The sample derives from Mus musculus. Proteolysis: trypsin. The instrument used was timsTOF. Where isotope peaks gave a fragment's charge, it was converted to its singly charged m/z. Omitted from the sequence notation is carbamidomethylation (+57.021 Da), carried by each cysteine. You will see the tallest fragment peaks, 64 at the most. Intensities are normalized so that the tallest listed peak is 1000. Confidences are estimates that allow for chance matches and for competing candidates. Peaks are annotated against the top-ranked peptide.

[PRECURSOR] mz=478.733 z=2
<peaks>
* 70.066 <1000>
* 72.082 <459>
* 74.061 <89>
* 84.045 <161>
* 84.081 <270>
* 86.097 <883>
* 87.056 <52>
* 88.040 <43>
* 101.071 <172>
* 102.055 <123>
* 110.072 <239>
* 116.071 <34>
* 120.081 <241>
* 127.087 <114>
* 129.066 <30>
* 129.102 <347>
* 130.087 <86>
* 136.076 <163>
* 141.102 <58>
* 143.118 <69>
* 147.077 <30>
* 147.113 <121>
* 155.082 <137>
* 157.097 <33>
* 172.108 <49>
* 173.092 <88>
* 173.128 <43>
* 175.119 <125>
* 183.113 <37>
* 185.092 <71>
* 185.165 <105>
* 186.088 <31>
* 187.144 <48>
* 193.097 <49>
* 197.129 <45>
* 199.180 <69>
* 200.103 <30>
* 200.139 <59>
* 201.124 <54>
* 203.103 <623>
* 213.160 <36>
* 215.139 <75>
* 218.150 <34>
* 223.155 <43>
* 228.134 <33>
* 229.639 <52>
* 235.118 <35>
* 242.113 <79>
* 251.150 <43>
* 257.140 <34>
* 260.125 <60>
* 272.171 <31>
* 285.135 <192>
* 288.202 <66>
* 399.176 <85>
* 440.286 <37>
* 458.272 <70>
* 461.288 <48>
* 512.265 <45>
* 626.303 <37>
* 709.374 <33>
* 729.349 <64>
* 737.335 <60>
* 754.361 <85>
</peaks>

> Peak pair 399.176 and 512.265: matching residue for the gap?
It works out to 113.089, which fits leucine or isoleucine (L/I) (residue mass 113.084).

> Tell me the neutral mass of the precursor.
With 1.00728 as the proton mass, (m/z − 1.00728) × 2 = 955.451 Da.

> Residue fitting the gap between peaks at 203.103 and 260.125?
The spacing of 57.022 matches glycine (G), whose residue mass is 57.021.

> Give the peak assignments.
y2 (203.103), y3 (260.125), b2 (285.135), b3 (399.176), b4 (512.265), b5 (626.303), b7 (754.361), y1-H2O (88.040), y2-H2O (185.092), y3-H2O (242.113), b7-NH3 (737.335), a2 (257.140), int(AG-CO) (101.071), int(GP-CO) (127.087), int(AG) (129.066), int(GP) (155.082), int(NA) (186.088), int(NL-CO) (200.139), int(NL) (228.134), imm. P (70.066), imm. L/I (86.097), imm. N (87.056), imm. H (110.072), imm. F (120.081)

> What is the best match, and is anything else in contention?
- FHNLNAGPS	confident

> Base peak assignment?
m/z 70.066 represents imm. P, namely the immonium ion of proline.

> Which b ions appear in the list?
b2, b3, b4, b5 and b7.